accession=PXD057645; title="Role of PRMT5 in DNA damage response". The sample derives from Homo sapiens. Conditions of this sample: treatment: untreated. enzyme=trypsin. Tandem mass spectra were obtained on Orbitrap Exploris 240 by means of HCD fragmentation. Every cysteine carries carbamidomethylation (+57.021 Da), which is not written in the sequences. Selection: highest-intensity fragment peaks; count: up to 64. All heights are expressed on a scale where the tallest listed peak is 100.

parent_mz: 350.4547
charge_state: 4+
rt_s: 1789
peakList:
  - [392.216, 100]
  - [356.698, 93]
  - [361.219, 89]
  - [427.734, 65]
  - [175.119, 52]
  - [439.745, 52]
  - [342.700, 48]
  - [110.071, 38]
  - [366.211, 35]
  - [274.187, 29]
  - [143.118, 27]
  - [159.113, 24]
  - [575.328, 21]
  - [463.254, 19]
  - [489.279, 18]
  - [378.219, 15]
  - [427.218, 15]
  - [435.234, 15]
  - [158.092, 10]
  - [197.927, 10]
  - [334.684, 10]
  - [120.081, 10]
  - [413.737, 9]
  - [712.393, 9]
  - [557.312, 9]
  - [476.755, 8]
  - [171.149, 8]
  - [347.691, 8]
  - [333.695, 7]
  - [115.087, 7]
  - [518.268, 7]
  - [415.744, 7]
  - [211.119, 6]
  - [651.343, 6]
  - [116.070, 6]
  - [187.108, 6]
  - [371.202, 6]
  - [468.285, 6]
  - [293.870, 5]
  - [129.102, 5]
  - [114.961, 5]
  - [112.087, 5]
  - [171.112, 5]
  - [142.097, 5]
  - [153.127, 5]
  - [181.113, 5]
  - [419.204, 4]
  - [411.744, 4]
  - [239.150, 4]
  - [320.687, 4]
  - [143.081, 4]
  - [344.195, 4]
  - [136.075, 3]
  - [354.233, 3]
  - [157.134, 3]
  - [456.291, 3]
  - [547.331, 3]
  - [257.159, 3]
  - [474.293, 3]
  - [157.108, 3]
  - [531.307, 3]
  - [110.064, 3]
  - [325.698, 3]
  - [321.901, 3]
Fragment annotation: 392.216 (b(7) 2+); 356.698 (b(6) 2+); 361.219 (y(3)); 427.734 (b(8) 2+); 175.119 (y(1)); 110.071 (H immonium); 274.187 (y(2)); 159.113 (internal SV-CO); 575.328 (b(5)); 463.254 (b(9) 2+); 158.092 (y(1)-NH3); 120.081 (b(2)-NH3 2+); 712.393 (b(6)); 347.691 (b(6)-H2O 2+); 115.087 (internal AA-CO); 187.108 (internal SV); 112.087 (R-NH3 immonium); 181.113 (y(3) 2+); 239.150 (b(2)-NH3); 143.081 (internal AA); 344.195 (y(3)-NH3); 456.291 (y(4)-H2O); 547.331 (a(5)); 257.159 (y(2)-NH3); 157.108 (y(1)-H2O)
Rank 1: VRFATHAAALSVR
Confidence: confident, 99%
Modified residues: none
Elemental formula: C62H103N21O16
Calculated mass: 1397.7892 Da
Error: +0.4 ppm
Bonds covered: 8 of 12
Order not shown by the fragments: V1-T5